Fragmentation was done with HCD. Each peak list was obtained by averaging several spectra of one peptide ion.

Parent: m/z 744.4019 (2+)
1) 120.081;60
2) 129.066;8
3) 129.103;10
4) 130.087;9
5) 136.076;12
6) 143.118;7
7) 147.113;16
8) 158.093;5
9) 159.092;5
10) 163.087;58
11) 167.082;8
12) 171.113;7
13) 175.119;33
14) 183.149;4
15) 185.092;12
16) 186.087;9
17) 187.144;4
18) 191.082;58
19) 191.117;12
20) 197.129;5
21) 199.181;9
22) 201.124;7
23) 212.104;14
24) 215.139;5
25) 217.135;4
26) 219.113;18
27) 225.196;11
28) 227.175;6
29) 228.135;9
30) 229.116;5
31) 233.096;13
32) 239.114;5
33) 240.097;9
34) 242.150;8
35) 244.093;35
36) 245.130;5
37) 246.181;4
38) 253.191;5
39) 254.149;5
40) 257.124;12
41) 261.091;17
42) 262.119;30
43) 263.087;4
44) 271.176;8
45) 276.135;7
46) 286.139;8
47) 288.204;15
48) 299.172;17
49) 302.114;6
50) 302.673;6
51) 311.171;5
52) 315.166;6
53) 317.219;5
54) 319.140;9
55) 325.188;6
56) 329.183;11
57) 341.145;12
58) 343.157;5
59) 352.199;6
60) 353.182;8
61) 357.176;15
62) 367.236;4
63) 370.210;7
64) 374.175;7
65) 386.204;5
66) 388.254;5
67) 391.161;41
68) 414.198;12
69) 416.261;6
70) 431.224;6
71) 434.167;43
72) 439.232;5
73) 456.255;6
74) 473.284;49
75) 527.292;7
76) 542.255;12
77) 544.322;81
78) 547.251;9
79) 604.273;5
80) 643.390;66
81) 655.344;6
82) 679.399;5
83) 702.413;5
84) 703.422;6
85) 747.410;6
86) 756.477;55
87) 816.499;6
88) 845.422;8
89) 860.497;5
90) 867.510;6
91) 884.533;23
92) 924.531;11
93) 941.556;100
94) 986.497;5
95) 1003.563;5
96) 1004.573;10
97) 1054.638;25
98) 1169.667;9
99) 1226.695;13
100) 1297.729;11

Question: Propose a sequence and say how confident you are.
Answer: [+43.0058]-FAGDLGQLVAGQIR 99%

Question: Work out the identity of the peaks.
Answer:
y1 +R: 175.119
y2 +I: 288.204
y3 +Q: 416.261
y4 +G: 473.284
y5 +A: 544.322
y6 +V: 643.390
y7 +L: 756.477
y8 +Q: 884.533
y9 +G: 941.556
y10 +L: 1054.638
y11 +D: 1169.667
y12 +G: 1226.695
y13 +A: 1297.729
b1 +[+43.0058]-F: 191.082
b2 +A: 262.119
b3 +G: 319.140
b4 +D: 434.167
b5 +L: 547.251
b6 +G: 604.273
b8 +QL: 845.422
y1-NH3: 158.093
y2-NH3: 271.176
y4-NH3: 456.255
y5-NH3: 527.292
y8-NH3: 867.510
y9-NH3: 924.531
a1: 163.087
internal-AG: 129.066
internal-LG-CO: 143.118
internal-LG: 171.113
internal-GQ: 186.087
internal-DL-CO: 201.124
internal-VAG: 228.135
internal-DL: 229.116
internal-QL: 242.150
internal-AGD: 244.093
internal-AGQ: 257.124
internal-GDL: 286.139
internal-LGQ: 299.172
internal-GDLG: 343.157
internal-AGDL: 357.176
internal-AGQI: 370.210
internal-DLGQ: 414.198
immonium F: 120.081

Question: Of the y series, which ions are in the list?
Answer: y1, y2, y3, y4, y5, y6, y7, y8, y9, y10, y11, y12 and y13.

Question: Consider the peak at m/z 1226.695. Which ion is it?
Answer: m/z 1226.695 is due to y12, that is, the last 12 residues (GDLGQLVAGQIR), charge 1+.

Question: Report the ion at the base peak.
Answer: That peak, m/z 941.556, is y9: the last 9 residues (GQLVAGQIR), charge 1+.